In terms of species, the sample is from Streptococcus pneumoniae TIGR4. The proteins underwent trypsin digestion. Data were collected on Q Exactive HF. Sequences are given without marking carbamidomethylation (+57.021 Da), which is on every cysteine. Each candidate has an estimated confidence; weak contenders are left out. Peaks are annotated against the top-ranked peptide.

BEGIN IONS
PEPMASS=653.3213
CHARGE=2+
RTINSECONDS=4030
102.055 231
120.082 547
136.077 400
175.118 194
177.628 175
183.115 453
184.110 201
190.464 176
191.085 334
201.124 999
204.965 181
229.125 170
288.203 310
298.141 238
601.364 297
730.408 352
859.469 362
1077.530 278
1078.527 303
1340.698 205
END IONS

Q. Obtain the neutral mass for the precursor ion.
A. 1304.628 Da = 2 × (m/z − 1.00728).

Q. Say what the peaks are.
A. 175.118: y(1) +R | 288.203: y(2) +I | 601.364: y(5) +LAE | 730.408: y(6) +E | 859.469: y(7) +E | 1077.530: y(9) +SM | 298.141: b(3)-H2O | 102.055: a(1) | 201.124: a(2) | 1078.527: y(9) 13C

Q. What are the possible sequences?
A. EVSMEELAEIR
Match probability: 99%
Could also be: none